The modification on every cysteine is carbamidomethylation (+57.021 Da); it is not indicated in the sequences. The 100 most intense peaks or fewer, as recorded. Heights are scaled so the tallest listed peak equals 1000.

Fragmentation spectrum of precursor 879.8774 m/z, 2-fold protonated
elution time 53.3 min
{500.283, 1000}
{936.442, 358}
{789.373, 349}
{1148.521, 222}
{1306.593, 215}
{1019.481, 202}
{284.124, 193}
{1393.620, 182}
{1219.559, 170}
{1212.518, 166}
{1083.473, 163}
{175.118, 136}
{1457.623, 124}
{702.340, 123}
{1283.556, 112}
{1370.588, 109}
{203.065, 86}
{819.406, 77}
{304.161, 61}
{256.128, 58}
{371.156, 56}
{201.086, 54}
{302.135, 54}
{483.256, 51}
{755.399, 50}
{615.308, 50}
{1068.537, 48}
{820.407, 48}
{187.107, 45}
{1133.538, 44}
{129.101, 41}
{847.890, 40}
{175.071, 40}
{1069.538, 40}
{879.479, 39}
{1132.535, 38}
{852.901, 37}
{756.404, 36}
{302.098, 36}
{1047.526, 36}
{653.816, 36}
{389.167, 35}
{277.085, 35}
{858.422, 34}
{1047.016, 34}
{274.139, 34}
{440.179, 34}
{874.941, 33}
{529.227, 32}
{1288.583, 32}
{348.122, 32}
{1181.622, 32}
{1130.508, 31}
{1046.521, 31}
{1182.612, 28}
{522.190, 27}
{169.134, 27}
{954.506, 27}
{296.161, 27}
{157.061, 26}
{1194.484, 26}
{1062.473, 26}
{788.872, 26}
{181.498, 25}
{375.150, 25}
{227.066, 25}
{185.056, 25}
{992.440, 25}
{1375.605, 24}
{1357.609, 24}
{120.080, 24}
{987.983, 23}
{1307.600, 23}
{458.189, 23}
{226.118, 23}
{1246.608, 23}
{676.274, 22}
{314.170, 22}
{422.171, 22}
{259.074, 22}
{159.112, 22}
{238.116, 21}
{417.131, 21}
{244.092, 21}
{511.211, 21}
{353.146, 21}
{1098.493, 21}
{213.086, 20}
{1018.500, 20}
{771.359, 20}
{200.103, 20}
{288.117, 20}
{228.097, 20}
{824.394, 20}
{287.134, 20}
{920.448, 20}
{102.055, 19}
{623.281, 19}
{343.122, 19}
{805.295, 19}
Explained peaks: 102.055: immonium E, 120.080: immonium F, 159.112: internal SV-CO, 175.071: a2, 175.118: y1, 185.056: b2-H2O, 187.107: internal SV, 201.086: internal AE, 203.065: b2, 213.086: internal DP, 259.074: internal EM[Oxidation]-H2O, 274.139: a3, 277.085: internal EM[Oxidation], 284.124: b3-H2O, 287.134: y2-NH3, 288.117: internal SAE, 302.135: b3, 304.161: y2, 348.122: internal AEM[Oxidation], 371.156: b4-H2O, 375.150: internal SSAE, 389.167: b4, 458.189: b5-H2O, 483.256: y4-NH3, 500.283: y4, 529.227: b6-H2O, 615.308: y5, 676.274: b7, 702.340: y6, 771.359: y7-H2O, 789.373: y7, 805.295: b8-H2O, 936.442: y8, 1019.481: y9-CH4SO, 1083.473: y9, 1148.521: y10-CH4SO, 1212.518: y10, 1219.559: y11-CH4SO, 1283.556: y11, 1306.593: y12-CH4SO, 1307.600: y12-CH4SO isotope, 1370.588: y12, 1393.620: y13-CH4SO, 1457.623: y13
Peptide matches:
- DSVSSAEM[Oxidation]FSSDPVER [99%]
Chemical formula: C71H111N19O31S | Precursor mass error: -0.7 ppm | Explained intensity: 74% | Residues whose order the peaks leave open: D1-S2, P13-V14

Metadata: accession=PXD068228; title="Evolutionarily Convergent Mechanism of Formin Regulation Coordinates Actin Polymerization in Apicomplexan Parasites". Sample from Toxoplasma gondii ME49. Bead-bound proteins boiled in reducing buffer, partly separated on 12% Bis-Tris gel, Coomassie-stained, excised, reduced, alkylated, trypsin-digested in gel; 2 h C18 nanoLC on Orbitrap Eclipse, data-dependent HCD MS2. Sample conditions: strain: ME49; extract: in-gel tryptic digest. Proteins were cut into peptides with trypsin. The instrument was Orbitrap Eclipse.